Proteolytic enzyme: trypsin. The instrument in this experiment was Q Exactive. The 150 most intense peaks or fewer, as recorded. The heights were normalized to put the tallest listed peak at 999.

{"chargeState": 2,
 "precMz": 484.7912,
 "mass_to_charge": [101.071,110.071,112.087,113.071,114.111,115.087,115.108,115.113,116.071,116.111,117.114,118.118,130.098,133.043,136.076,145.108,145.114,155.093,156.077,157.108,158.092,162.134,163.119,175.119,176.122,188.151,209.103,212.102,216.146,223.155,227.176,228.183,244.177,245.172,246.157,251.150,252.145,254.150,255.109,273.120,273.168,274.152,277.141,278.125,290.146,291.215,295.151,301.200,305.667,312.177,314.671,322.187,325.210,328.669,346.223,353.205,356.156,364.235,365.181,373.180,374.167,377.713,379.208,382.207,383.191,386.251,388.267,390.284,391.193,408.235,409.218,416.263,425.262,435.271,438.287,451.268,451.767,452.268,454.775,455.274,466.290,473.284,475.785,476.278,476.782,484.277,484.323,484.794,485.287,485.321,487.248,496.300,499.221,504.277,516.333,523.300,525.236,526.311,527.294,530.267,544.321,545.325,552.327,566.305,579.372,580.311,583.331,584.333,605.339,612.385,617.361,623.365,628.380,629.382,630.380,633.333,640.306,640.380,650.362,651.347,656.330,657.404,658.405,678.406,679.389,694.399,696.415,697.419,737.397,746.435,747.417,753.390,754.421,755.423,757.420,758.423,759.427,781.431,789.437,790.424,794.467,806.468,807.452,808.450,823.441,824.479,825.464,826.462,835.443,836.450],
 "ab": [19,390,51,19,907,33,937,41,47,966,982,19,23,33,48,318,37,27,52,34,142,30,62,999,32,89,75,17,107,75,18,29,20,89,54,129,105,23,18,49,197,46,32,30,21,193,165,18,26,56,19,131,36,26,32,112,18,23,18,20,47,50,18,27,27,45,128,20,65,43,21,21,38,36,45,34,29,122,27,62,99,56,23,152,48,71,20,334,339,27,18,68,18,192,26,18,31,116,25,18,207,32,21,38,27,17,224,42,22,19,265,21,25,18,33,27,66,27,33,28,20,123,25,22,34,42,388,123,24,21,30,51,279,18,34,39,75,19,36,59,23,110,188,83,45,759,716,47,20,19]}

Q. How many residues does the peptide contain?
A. The peptide is 7 residues long.

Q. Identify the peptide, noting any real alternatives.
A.
1. [iTRAQ4plex]-QLSALHR (firm)

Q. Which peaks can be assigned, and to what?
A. Q immonium at 101.07 | H immonium at 110.07 | R-NH3 immonium at 112.09 | tag reporter at 114.11 | tag reporter at 115.11 | tag reporter at 115.11 | tag reporter at 116.11 | tag reporter at 117.11 | tag reporter+i at 118.12 | intact tag at 145.11 | y1-H2O at 157.11 | y1-NH3 at 158.09 | y1 at 175.12 | y1+i at 176.12 | a1 at 245.17 | b1 at 273.17 | y2-NH3 at 295.15 | y2 at 312.18 | int ALH at 322.19 | b2 at 386.25 | y3-NH3 at 408.24 | int SALH at 409.22 | y3 at 425.26 | b3-H2O at 455.27 | b3 at 473.28 | parent-H2O(2+) at 475.79 | parent-NH3(2+) at 476.28 | parent-NH3(2+)+i at 476.78 | parent(2+) at 484.79 | y4 at 496.30 | b4-H2O at 526.31 | b4-NH3 at 527.29 | b4 at 544.32 | b4+i at 545.33 | y5-NH3 at 566.31 | y5 at 583.33 | y5+i at 584.33 | b5-NH3 at 640.38 | b5 at 657.40 | b5+i at 658.41 | y6-H2O at 678.41 | y6-NH3 at 679.39 | y6 at 696.42 | y6+i at 697.42 | b6 at 794.47